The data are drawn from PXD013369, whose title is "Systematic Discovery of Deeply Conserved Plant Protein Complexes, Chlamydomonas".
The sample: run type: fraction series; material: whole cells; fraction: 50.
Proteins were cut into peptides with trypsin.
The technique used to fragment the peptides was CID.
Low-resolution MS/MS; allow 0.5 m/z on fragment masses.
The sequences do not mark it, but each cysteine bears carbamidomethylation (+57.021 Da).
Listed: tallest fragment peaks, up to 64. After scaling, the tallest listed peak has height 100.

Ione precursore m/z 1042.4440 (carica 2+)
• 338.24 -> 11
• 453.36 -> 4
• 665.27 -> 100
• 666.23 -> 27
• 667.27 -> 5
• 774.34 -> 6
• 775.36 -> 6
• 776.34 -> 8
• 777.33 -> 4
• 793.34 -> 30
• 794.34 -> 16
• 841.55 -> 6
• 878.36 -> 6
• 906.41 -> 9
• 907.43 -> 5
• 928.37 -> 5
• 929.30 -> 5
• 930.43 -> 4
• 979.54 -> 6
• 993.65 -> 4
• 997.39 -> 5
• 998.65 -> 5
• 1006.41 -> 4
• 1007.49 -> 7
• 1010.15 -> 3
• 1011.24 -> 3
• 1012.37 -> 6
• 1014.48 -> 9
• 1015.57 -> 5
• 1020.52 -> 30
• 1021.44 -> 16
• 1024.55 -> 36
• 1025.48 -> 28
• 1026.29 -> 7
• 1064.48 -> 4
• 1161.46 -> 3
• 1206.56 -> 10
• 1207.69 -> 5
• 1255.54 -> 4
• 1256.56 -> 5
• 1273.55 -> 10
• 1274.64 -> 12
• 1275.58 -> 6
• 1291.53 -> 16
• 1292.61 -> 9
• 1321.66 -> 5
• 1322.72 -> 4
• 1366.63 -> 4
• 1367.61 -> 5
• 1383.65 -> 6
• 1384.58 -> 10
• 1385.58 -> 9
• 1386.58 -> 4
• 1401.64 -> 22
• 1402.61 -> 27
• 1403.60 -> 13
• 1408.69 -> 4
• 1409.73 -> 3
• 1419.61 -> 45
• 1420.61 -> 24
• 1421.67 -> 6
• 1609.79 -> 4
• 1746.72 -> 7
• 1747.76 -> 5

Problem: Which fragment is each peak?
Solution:
338.24 → y2
453.36 → y3
665.27 → y5
793.34 → y6
906.41 → y7
1020.52 → y8
1206.56 → y10
1321.66 → y11
1408.69 → y12
1609.79 → y14
878.36 → b10
1064.48 → b12
1291.53 → b14
1419.61 → b15
1746.72 → b18
776.34 → y6-NH3
1161.46 → b13-NH3
1273.55 → b14-H2O
1274.64 → b14-NH3
1401.64 → b15-H2O
1402.61 → b15-NH3
666.23 → y5 13C
777.33 → y6-NH3 13C
794.34 → y6 13C
907.43 → y7 13C
1021.44 → y8 13C
1207.69 → y10 13C
1275.58 → b14-NH3 13C
1292.61 → b14 13C
1322.72 → y11 13C
1403.60 → b15-NH3 13C
1409.73 → y12 13C
1420.61 → b15 13C
1747.76 → b18 13C

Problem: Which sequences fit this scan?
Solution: GSSAGDNSSDSVNLQPDDYR
How sure: high
Lower-ranked matches: -